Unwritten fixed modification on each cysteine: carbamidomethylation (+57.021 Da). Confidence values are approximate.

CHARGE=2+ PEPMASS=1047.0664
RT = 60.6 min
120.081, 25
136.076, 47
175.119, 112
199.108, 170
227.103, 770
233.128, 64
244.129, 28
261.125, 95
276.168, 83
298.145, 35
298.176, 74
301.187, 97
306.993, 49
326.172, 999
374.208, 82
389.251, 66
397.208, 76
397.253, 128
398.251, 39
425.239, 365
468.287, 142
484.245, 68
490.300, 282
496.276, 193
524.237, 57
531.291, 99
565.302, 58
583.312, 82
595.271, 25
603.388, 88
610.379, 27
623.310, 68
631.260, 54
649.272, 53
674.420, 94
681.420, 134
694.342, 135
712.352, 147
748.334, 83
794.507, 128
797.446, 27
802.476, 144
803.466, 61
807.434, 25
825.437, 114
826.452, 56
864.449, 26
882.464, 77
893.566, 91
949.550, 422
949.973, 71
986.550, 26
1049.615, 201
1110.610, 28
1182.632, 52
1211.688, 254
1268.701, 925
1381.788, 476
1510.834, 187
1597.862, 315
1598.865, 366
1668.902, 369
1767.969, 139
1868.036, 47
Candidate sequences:
  PEVVASELGYVFQAITLTR [99%]
Mods: none | Formula: C96H153N23O29 | Calculated monoisotopic mass: 2092.1205 Da | Intensity explained: 77% | Source protein: Uroporphyrinogen decarboxylase (UROD, P06132) | Organism: Homo sapiens | Neutral mass: 2092.118 Da
Fragment ions: 175.119 (y1) | 276.168 (y2) | 389.251 (y3) | 490.300 (y4) | 603.388 (y5) | 674.420 (y6) | 802.476 (y7) | 949.550 (y8) | 1211.688 (y10) | 1268.701 (y11) | 1381.788 (y12) | 1510.834 (y13) | 1597.862 (y14) | 1668.902 (y15) | 1767.969 (y16) | 227.103 (b2) | 326.172 (b3) | 425.239 (b4) | 496.276 (b5) | 583.312 (b6) | 712.352 (b7) | 825.437 (b8) | 882.464 (b9) | 565.302 (b6-H2O) | 694.342 (b7-H2O) | 807.434 (b8-H2O) | 864.449 (b9-H2O) | 199.108 (a2) | 298.176 (a3) | 797.446 (a8) | 120.081 (immonium F) | 136.076 (immonium Y) | 1598.865 (y14 iso1)

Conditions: Sample: Homo sapiens. The experiment used HCD for fragmentation.